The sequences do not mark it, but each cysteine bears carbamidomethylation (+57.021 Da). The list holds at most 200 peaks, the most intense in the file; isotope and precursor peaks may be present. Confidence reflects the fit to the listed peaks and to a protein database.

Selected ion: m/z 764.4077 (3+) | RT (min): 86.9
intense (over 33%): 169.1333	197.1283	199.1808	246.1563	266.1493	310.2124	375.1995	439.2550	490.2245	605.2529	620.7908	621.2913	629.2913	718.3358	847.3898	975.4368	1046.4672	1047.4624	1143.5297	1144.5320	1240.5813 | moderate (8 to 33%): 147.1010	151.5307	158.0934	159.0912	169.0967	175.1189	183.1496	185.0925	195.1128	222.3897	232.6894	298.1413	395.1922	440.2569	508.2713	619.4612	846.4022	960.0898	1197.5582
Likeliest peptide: LIPVLESVLSPPAEQLDDEAR (confidence 99%)
Modifications: none; Chemical formula: C101H167N25O35; Share of listed intensity explained: 80%; Backbone bonds with an ion: 11 of 20; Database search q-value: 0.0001; Protein: Importin subunit beta-4 (MMYC01_200851, A0A175WGT3); Protein positions: 1045-1065; Observed mass: 2290.201 Da
Fragment matches:
ion	m/z
y10	1143.5297
y10+i	1144.5320
y11(2+)	620.7908
y11	1240.5813
internal-PVLE	439.2550
internal-PV	197.1283
y5	605.2529
y3	375.1995
y11(2+)+i	621.2913
y4	490.2245
a2	199.1808
internal-IPV	310.2124
y2	246.1563
y8	975.4368
y9+i	1047.4624
internal-PV-CO	169.1333
y6	718.3358
internal-PPA	266.1493
y9	1046.4672
y7	846.4022
internal-PA	169.0967
internal-PAE	298.1413
internal-PVLE+i	440.2569
internal-PPAE	395.1922
y1	175.1189
y1-NH3	158.0934
internal-SP	185.0925
internal-PP	195.1128

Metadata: The sample originates from Madurella mycetomatis. Sample conditions: strain: MM55; material: mycelia; treatment: iron limitation; time: 7 days; medium: iron-deplete yeast nitrogen base with glucose and glutamine, pH 6.5; extract: SDS lysate, FASP tryptic digest. Proteins were digested with trypsin. Note that the data were acquired on Q Exactive with HCD fragmentation.